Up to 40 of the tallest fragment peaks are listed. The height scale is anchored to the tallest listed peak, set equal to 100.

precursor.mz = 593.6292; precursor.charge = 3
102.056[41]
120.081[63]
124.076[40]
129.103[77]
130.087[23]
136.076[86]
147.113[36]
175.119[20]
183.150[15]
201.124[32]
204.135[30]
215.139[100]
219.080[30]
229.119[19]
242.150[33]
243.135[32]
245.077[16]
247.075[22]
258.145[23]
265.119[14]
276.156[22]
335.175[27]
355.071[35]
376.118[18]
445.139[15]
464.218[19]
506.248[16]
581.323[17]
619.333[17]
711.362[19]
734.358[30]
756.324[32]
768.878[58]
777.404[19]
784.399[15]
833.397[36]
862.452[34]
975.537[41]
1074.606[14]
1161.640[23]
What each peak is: y1 +K (147.113), y2 +E (276.156), y4 +TE (506.248), y5 +L (619.333), y6 +D (734.358), y7 +K (862.452), y8 +L (975.537), y9 +V (1074.606), y10 +S (1161.640), y10²⁺ (581.323), y12²⁺ +ME (711.362), y13²⁺ +D (768.878), y14²⁺ +E (833.397), b2 +LE (243.135), y1-H2O (129.103), y1-NH3 (130.087), y2-H2O (258.145), a2 (215.139), internal DL-CO (201.124), internal DM-CO (219.080), internal DL (229.119), internal ED (245.077), internal DM (247.075), internal EDM (376.118), imm(E) (102.056)
Call: LEDMESVLKDLTEEK
Certainty: 99%
Next best: none
Modified residues: none
Chemical formula: C75H127N17O30S
Calculated mass: 1777.8655 Da
Mass error: +0.1 ppm
Explained intensity: 63%
Backbone bonds with an ion: 12 of 14
Protein's organism: Homo sapiens
Measured neutral mass: 1777.866 Da
Order not shown by the fragments: M4-E5, T12-E13

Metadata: The specimen is from Homo sapiens. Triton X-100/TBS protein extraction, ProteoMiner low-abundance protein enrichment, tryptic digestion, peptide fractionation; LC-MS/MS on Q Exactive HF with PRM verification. Experimental condition: material: bladder tissue; method: LC-MS/MS, Q Exactive HF. Proteins were cut into peptides with trypsin. How were the ions fragmented? By HCD.